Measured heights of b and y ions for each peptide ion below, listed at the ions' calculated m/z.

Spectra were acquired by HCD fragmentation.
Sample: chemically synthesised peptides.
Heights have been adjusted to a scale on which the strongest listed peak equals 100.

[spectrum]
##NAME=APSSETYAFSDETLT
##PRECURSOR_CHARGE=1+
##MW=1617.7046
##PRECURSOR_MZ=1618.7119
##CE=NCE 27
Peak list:
#1 256.129		4 (b3)
#2 472.204		16 (b5)
#3 573.251		18 (b6)
#4 736.315		84 (b7)
#5 807.352		100 (b8)
#6 812.367		12 (y7)
#7 954.420		96 (b9)
#8 1041.452		24 (b10)
#9 1046.468		8 (y9)
#10 1147.515		7 (y10)
#11 1156.479		59 (b11)
#12 1285.522		70 (b12)
#13 1386.570		60 (b13)
#14 1450.622		5 (y13)
#15 1499.654		84 (b14)
#16 1547.675		7 (y14)

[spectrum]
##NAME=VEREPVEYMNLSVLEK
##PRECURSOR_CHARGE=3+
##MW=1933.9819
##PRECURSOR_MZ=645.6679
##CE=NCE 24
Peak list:
#1 147.113		13 (y1)
#2 229.118		6 (b2)
#3 276.155		9 (y2)
#4 306.161		15 (b5++)
#5 344.716		2 (y6++)
#6 355.695		13 (b6++)
#7 385.219		4 (b3)
#8 389.239		13 (y3)
#9 401.737		6 (y7++)
#10 420.217		31 (b7++)
#11 467.257		13 (y8++)
#12 501.748		56 (b8++)
#13 514.262		11 (b4)
#14 548.789		17 (y9++)
#15 567.268		20 (b9++)
#16 575.340		61 (y5)
#17 611.315		15 (b5)
#18 613.310		6 (y10++)
#19 624.290		22 (b10++)
#20 680.832		15 (b11++)
#21 688.424		33 (y6)
#22 710.383		39 (b6)
#23 711.371		13 (y12++)
#24 724.348		4 (b12++)
#25 802.467		100 (y7)
#26 839.426		63 (b7)
#27 853.943		4 (y14++)
#28 894.945		2 (b15++)
#29 918.464		4 (y15++)
#30 933.507		41 (y8)
#31 1002.489		44 (b8)
#32 1096.571		26 (y9)
#33 1133.530		9 (b9)
#34 1225.613		9 (y10)
#35 1247.573		6 (b10)

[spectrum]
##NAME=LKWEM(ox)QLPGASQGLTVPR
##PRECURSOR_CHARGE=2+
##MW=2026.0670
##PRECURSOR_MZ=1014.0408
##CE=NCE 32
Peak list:
#1 175.119		2 (y1)
#2 242.186		5 (b2)
#3 272.172		10 (y2)
#4 371.240		2 (y3)
#5 428.266		5 (b3)
#6 472.288		2 (y4)
#7 557.308		2 (b4)
#8 642.393		3 (y6)
#9 770.452		2 (y7)
#10 832.402		4 (b6)
#11 857.484		6 (y8)
#12 928.521		3 (y9)
#13 945.486		6 (b7)
#14 957.499		3 (y17++)
#15 985.543		5 (y10)
#16 1082.595		100 (y11)
#17 1195.679		14 (y12)
#18 1323.738		7 (y13)
#19 1470.773		4 (y14)
#20 1599.816		3 (y15)

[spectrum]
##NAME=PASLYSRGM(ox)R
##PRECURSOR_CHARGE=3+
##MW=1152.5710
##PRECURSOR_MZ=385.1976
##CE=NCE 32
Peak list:
#1 169.097		58 (b2)
#2 175.119		42 (y1)
#3 256.129		17 (b3)
#4 493.248		75 (y8++)
#5 528.766		100 (y9++)

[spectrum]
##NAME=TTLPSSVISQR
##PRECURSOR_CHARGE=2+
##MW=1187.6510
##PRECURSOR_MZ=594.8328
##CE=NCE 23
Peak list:
#1 203.103		12 (b2)
#2 316.187		8 (b3)
#3 390.210		4 (y3)
#4 437.243		72 (y8++)
#5 493.785		46 (y9++)
#6 503.294		6 (y4)
#7 602.362		3 (y5)
#8 686.372		1 (b7)
#9 689.394		4 (y6)
#10 776.426		5 (y7)
#11 873.479		100 (y8)
#12 986.563		9 (y9)

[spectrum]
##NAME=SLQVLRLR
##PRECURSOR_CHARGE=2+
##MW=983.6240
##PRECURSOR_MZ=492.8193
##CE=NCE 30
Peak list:
#1 175.119		100 (y1)
#2 201.123		52 (b2)
#3 288.203		27 (y2)
#4 328.732		12 (y5++)
#5 329.182		53 (b3)
#6 392.761		77 (y6++)
#7 428.250		17 (b4)
#8 444.304		14 (y3)
#9 449.303		28 (y7++)
#10 557.388		25 (y4)
#11 656.457		31 (y5)
#12 697.436		46 (b6)
#13 784.515		35 (y6)
#14 810.520		43 (b7)

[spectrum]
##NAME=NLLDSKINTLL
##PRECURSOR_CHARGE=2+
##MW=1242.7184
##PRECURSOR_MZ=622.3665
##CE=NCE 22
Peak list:
#1 132.102		7 (y1)
#2 228.134		100 (b2)
#3 245.186		19 (y2)
#4 341.218		52 (b3)
#5 346.234		4 (y3)
#6 449.753		2 (b8++)
#7 456.245		11 (b4)
#8 460.277		3 (y4)
#9 500.277		54 (b9++)
#10 508.803		5 (y9++)
#11 556.819		45 (b10++)
#12 565.345		5 (y10++)
#13 573.361		2 (y5)
#14 671.372		3 (b6)
#15 701.456		4 (y6)
#16 784.456		5 (b7)
#17 788.488		13 (y7)
#18 898.499		5 (b8)
#19 903.515		58 (y8)
#20 999.547		35 (b9)
#21 1016.599		76 (y9)
#22 1112.631		6 (b10)

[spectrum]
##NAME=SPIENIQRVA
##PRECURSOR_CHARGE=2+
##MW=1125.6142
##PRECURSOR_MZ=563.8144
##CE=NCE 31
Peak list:
#1 185.092		30 (b2)
#2 298.176		12 (b3)
#3 345.224		12 (y3)
#4 427.219		10 (b4)
#5 469.756		19 (b8++)
#6 473.283		23 (y4)
#7 520.298		23 (y9++)
#8 541.262		5 (b5)
#9 586.367		16 (y5)
#10 700.410		55 (y6)
#11 829.453		100 (y7)
#12 942.537		44 (y8)

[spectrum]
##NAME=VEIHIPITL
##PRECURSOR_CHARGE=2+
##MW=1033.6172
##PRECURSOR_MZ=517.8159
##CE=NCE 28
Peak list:
#1 132.102		43 (y1)
#2 229.118		10 (b2)
#3 233.150		83 (y2)
#4 296.676		1 (b5++)
#5 345.203		8 (b6++)
#6 401.745		2 (b7++)
#7 443.286		9 (y4)
#8 452.269		13 (b8++)
#9 479.261		34 (b4)
#10 556.370		1 (y5)
#11 592.345		100 (b5)
#12 689.398		16 (b6)
#13 693.429		1 (y6)
#14 802.482		54 (b7)
#15 806.513		4 (y7)
#16 903.530		13 (b8)
#17 935.556		2 (y8)

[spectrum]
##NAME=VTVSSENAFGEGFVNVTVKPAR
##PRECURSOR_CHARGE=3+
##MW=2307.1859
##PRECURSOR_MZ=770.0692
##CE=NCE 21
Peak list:
#1 201.123		25 (b2)
#2 300.192		3 (b3)
#3 343.209		5 (y3)
#4 387.224		14 (b4)
#5 471.304		3 (y4)
#6 570.372		3 (y5)
#7 594.348		8 (y11++)
#8 603.298		5 (b6)
#9 658.870		5 (y12++)
#10 671.420		4 (y6)
#11 687.380		32 (y13++)
#12 717.341		3 (b7)
#13 760.915		39 (y14++)
#14 788.378		6 (b8)
#15 796.433		17 (y15++)
#16 853.455		35 (y16++)
#17 917.976		31 (y17++)
#18 935.447		4 (b9)
#19 961.492		55 (y18++)
#20 1005.008		100 (y19++)
#21 1054.542		56 (y20++)
#22 1105.066		6 (y21++)
#23 1373.754		3 (y13)

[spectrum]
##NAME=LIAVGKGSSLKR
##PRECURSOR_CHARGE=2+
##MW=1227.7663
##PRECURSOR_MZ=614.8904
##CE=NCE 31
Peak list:
#1 175.119		32 (y1)
#2 227.175		48 (b2)
#3 298.213		71 (b3)
#4 303.214		2 (y2)
#5 388.243		5 (y7++)
#6 397.281		7 (b4)
#7 416.754		18 (y8++)
#8 466.288		35 (y9++)
#9 501.806		100 (y10++)
#10 503.330		3 (y4)
#11 558.348		24 (y11++)
#12 582.397		3 (b6)
#13 590.362		7 (y5)
#14 639.419		2 (b7)
#15 647.383		52 (y6)
#16 775.478		15 (y7)
#17 832.500		93 (y8)
#18 931.568		26 (y9)
#19 1002.605		56 (y10)
#20 1054.662		5 (b11)

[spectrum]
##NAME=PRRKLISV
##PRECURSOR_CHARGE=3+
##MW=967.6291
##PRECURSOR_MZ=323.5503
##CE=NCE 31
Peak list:
#1 118.086		80 (y1)
#2 205.118		35 (y2)
#3 205.635		14 (b3++)
#4 254.161		12 (b2)
#5 269.682		100 (b4++)
#6 326.224		62 (b5++)
#7 382.766		37 (b6++)
#8 410.262		26 (b3)
#9 426.282		34 (b7++)
#10 436.295		4 (y7++)
#11 538.357		7 (b4)
#12 651.441		18 (b5)

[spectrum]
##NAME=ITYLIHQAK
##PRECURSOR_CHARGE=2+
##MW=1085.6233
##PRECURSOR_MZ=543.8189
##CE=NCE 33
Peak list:
#1 147.113		96 (y1)
#2 215.139		54 (b2)
#3 218.150		23 (y2)
#4 346.208		28 (y3)
#5 355.221		13 (y6++)
#6 378.202		23 (b3)
#7 436.753		27 (y7++)
#8 483.267		100 (y4)
#9 487.277		29 (y8++)
#10 491.286		11 (b4)
#11 596.352		80 (y5)
#12 709.436		78 (y6)
#13 741.429		6 (b6)
#14 872.499		84 (y7)
#15 973.547		52 (y8)

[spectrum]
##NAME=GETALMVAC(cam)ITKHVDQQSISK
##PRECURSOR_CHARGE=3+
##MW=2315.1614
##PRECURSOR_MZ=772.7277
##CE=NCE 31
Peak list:
#1 147.113		10 (y1)
#2 187.071		41 (b2)
#3 234.145		26 (y2)
#4 288.119		37 (b3)
#5 347.229		9 (y3)
#6 359.156		25 (b4)
#7 434.261		14 (y4)
#8 472.240		14 (b5)
#9 521.270		5 (y9++)
#10 562.320		6 (y5)
#11 603.281		5 (b6)
#12 635.841		6 (y11++)
#13 690.378		20 (y6)
#14 692.383		5 (y12++)
#15 702.349		3 (b7)
#16 706.855		2 (b13++)
#17 756.389		1 (b14++)
#18 772.398		100 (y13++)
#19 805.405		22 (y7)
#20 807.917		67 (y14++)
#21 857.451		71 (y15++)
#22 904.473		17 (y8)
#23 922.971		99 (y16++)
#24 979.514		52 (y17++)
#25 1015.032		23 (y18++)
#26 1041.532		36 (y9)
#27 1065.556		13 (y19++)
#28 1147.549		1 (b11)
#29 1169.627		9 (y10)
#30 1270.675		18 (y11)
#31 1383.759		6 (y12)
#32 1543.790		5 (y13)
#33 1614.827		4 (y14)